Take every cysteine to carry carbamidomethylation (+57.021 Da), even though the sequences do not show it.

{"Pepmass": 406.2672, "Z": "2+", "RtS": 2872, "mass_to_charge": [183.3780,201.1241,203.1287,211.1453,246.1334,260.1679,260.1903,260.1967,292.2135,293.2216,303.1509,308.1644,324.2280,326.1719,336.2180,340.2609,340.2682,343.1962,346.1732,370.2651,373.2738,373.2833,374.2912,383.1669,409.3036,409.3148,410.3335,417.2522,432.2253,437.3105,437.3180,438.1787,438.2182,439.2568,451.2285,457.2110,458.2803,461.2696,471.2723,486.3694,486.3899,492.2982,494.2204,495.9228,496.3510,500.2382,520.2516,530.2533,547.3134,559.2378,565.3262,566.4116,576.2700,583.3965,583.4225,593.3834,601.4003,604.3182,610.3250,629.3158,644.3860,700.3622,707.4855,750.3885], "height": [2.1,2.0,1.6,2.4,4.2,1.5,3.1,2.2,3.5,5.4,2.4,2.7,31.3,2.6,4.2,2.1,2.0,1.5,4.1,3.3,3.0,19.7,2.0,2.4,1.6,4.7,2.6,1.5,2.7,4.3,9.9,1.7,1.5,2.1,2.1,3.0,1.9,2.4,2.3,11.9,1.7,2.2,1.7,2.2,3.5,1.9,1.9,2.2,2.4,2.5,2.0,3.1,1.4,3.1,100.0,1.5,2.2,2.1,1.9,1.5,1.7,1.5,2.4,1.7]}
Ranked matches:
#1 DLPILLK (prob. 85%)
Formula: C39H70N8O10; Matched intensity: 59%; Cleavages seen: 4 of 6; Neutral mass: 810.520 Da
Explained peaks:
260.20 → y2
373.28 → y3
486.37 → y4
583.42 → y5
292.21 → y5 2+
326.17 → b3
439.26 → b4
308.16 → b3-H2O
201.12 → a2
211.15 → internal LP
324.23 → internal LPI
340.26 → internal ILL
437.31 → internal LPIL

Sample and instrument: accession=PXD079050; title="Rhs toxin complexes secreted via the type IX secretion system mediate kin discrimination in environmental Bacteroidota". Taxonomy: Chryseobacterium nematophagum. Experimental condition: material: culture supernatant (secreted proteins); time: overnight culture; extract: TCA precipitation. The protease used was trypsin. Which instrument? timsTOF HT.